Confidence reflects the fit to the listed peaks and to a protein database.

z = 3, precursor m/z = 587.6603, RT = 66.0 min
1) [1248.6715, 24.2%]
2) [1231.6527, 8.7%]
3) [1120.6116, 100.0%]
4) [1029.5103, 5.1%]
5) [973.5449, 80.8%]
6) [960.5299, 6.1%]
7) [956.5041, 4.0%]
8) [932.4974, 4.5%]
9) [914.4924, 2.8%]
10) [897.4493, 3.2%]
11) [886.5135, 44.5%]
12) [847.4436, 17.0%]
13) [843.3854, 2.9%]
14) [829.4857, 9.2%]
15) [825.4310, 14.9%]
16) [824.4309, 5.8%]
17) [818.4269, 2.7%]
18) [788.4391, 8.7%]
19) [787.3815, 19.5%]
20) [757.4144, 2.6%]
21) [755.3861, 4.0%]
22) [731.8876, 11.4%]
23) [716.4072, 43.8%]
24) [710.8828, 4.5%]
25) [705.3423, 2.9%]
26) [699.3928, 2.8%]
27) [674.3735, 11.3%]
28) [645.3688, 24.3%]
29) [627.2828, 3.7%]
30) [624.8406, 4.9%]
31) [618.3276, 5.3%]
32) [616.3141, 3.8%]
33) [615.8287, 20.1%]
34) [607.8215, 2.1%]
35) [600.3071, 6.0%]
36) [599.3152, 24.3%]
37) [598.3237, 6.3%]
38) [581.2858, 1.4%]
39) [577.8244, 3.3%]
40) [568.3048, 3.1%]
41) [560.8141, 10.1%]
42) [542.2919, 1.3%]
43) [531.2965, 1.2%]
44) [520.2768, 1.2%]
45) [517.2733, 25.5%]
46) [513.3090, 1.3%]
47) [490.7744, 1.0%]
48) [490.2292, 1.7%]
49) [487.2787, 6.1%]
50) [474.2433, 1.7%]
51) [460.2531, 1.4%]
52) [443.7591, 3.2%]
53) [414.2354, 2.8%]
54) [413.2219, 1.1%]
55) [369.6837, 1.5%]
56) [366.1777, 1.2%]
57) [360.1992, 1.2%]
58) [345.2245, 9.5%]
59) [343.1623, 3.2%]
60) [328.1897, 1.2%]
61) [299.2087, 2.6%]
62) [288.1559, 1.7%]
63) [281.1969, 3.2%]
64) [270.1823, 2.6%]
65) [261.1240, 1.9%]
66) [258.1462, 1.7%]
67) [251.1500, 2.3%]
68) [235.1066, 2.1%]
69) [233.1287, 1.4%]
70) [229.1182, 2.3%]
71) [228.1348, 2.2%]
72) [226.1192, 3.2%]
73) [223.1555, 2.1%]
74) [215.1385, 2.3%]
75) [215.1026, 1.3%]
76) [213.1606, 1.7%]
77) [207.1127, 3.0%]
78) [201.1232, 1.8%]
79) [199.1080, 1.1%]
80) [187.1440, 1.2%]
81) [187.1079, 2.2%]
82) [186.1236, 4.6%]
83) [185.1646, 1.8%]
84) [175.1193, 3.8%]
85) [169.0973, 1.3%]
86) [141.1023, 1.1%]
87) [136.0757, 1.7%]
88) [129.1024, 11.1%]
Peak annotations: 175.1193 y1 +R; 345.2245 y3 +AV; 460.2531 y4 +D; 517.2733 y5 +G; 645.3688 y6 +K; 716.4072 y7 +A; 829.4857 y8 +L; 886.5135 y9 +G; 443.7591 y9++; 973.5449 y10 +S; 487.2787 y10++; 1120.6116 y11 +F; 560.8141 y11++; 1248.6715 y12 +Q; 624.8406 y12++; 674.3735 y13++ +V; 731.8876 y14++ +D; 186.1236 b2 +GK; 299.2087 b3 +L; 414.2354 b4 +D; 513.3090 b5 +V; 788.4391 b7 +QF; 1231.6527 y12-NH3; 615.8287 y12-H2O++; 169.0973 b2-NH3; 281.1969 b3-H2O; 141.1023 b3-H2O++; 199.1080 b4-NH3++; 187.1079 internal-DV-CO; 201.1232 internal-LD-CO; 207.1127 internal-FS-CO; 215.1026 internal-DV; 228.1348 internal-VQ; 229.1182 internal-LD; 235.1066 internal-FS; 258.1462 internal-SGL; 328.1897 internal-LDV; 343.1623 internal-DVQ; 490.2292 internal-DVQF
Proposed peptides:
#1 GKLDVQFSGLAKGDAVR | 0.99
PTMs: none; Mass error: +0.6 ppm; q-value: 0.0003; Source protein: Filamin-A (Flna, Q8BTM8); Location: 905-921; Protein's organism: Mus musculus; Observed mass: 1759.959 Da

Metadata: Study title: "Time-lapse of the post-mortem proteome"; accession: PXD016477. Derived from Mus musculus. Experimental condition: strain: CBB6F1; material: mandible (dentary); genotype: wild type; treatment: post-mortem at 21 °C; time: 24 h post-mortem. The digest was prepared with trypsin. The peptides were measured on Q Exactive.